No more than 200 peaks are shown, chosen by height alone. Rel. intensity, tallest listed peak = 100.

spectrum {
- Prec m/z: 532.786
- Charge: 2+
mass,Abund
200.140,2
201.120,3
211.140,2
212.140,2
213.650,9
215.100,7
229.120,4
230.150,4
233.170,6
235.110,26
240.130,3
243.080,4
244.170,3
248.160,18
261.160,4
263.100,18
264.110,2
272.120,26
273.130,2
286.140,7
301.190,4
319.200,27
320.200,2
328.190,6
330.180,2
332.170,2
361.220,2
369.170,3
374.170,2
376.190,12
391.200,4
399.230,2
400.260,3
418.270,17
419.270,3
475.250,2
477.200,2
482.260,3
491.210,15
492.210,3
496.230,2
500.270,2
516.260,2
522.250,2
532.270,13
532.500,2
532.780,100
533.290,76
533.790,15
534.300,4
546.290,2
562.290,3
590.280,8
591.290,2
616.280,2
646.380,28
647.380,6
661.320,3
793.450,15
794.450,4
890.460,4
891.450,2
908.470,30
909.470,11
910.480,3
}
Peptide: GVDFIDVATK (confidence 0.99)
Formula: C48H77N11O16 | Calculated mass: 1063.5550 Da | Intensity explained: 40% | Backbone bonds with an ion: 6 of 9 | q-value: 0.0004 | Protein: Carbamoyl-phosphate synthase [ammonia], mitochondrial (Cps1, P07756) | Location: 1272-1281 | Neutral mass: 1063.557 Da
Peaks accounted for: internal ID 229.120, y(2)-H2O+ 230.150, y(2)+ 248.160, internal FI 261.160, b(3)+ 272.120, internal DVA 286.140, y(3)-H2O+ 301.190, y(3)+ 319.200, y(3)+ iso1 320.200, internal IDV 328.190, internal DFI 376.190, y(4)-H2O+ 400.260, y(4)+ 418.270, y(4)+ iso1 419.270, y(5)-NH3+ 516.260, y(6)+ 646.380, y(6)+ iso1 647.380, y(7)+ 793.450, y(7)+ iso1 794.450, y(8)-H2O+ 890.460, y(8)-NH3+ 891.450, y(8)+ 908.470, y(8)+ iso1 909.470, y(8)+ iso2 910.480

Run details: The biological source of the sample is Rattus norvegicus. Digestion enzyme: trypsin. Tandem mass spectra were obtained on Q Exactive HF-X.